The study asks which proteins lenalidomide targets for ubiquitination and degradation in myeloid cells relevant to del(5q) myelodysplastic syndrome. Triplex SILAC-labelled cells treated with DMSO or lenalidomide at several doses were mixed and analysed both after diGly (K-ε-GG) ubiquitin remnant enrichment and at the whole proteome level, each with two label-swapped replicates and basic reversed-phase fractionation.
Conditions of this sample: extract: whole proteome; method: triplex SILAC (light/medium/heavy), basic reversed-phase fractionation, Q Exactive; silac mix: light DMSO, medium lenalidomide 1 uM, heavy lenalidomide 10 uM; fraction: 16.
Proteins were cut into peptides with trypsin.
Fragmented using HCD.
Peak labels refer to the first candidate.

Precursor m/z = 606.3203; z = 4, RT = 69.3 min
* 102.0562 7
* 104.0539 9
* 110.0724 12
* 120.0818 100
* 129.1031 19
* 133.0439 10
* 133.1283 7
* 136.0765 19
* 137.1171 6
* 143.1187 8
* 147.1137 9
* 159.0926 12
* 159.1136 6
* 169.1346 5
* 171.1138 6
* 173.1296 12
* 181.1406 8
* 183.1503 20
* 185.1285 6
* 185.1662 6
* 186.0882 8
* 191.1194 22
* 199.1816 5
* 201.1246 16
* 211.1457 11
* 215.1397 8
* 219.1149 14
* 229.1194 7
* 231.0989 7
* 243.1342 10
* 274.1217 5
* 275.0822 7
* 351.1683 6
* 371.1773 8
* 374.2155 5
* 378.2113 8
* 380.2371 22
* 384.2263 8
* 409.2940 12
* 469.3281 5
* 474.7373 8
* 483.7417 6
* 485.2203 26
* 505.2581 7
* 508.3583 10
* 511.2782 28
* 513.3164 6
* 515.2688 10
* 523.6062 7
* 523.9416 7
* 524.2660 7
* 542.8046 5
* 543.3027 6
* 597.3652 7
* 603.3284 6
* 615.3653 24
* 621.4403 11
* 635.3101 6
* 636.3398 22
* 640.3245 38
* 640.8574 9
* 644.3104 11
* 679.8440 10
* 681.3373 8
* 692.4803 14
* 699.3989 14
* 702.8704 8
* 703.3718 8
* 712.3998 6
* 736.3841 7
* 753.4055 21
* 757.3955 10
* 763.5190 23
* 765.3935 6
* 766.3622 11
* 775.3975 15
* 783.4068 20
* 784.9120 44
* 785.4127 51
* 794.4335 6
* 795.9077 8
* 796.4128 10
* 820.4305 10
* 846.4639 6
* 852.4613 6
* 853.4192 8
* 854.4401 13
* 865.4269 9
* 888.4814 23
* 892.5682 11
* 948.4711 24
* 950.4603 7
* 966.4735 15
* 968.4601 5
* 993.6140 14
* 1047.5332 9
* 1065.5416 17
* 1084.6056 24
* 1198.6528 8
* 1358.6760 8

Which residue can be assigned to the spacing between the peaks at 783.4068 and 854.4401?
The residue matching the gap of 71.0333 is alanine (A), residue mass 71.0371.

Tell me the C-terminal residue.
Lysine, K.

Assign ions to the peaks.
[(147.1137, "y1"), (615.3653, "y5"), (775.3975, "y6"), (888.4814, "y7"), (1084.6056, "y9"), (542.8046, "y9++"), (1198.6528, "y10"), (1358.6760, "y11"), (679.8440, "y11++"), (736.3841, "y12++"), (784.9120, "y13++"), (523.6062, "y13+++"), (820.4305, "y14++"), (636.3398, "b6"), (783.4068, "b7"), (854.4401, "b8"), (129.1031, "y1-H2O"), (765.3935, "b7-H2O"), (371.1773, "int PIC[Carbamidomethyl]"), (485.2203, "int PIC[Carbamidomethyl]N"), (120.0818, "imm(F)"), (133.0439, "imm(C(cam))"), (136.0765, "imm(Y)"), (159.0926, "imm(W)"), (523.9416, "y13+++ M+1"), (543.3027, "y9++ M+1"), (785.4127, "y13++ M+1")]

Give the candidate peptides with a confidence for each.
YKSVSAFAPIC[Carbamidomethyl]NPVLC[Carbamidomethyl]PWGKK, 0.99

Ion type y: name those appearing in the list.
y1, y5, y6, y7, y9, y10, y11, y12, y13 and y14.

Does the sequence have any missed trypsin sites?
The sequence shows 2: after K2 and K20.

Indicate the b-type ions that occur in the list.
b6, b7 and b8.

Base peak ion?
m/z: 120.0818 | Ion: imm(F) | Description: the immonium ion of phenylalanine